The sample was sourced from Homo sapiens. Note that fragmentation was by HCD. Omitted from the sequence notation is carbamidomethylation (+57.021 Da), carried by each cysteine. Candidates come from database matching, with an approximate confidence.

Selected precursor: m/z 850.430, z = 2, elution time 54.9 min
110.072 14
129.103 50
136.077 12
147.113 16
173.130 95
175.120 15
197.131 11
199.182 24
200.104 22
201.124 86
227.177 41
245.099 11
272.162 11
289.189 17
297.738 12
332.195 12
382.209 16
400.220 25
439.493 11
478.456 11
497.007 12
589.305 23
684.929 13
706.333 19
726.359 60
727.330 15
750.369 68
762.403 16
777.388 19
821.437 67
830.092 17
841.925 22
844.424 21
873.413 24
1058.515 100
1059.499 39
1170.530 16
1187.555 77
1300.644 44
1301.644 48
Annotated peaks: y1 147.113; y3 332.195; y5 589.305; y6 726.359; y7 873.413; y9 1058.515; y10 1187.555; y11 1300.644; y13++ 750.369; b2 201.124; b3 272.162; b4 400.220; b14++ 777.388; y1-H2O 129.103; y10-NH3 1170.530; y12-NH3++ 706.333; b4-H2O 382.209; a2 173.130; parent-NH3++ 841.925; internal AQ 200.104; immonium H 110.072; y11 isotope 1301.644
Best match: TVAQLEGQFHQENAK
Probability: 99%
Modified residues: none | Elemental formula: C73H114N22O25 | Cleavages seen: 10 of 14 | Protein match: KN motif and ankyrin repeat domain-containing protein 4 (KANK4, Q5T7N3) | Position in protein: 390-404 | Observed mass: 1698.845 Da | Order taken from the database: T1-V2, G7-Q8, Q11-E12, N13-A14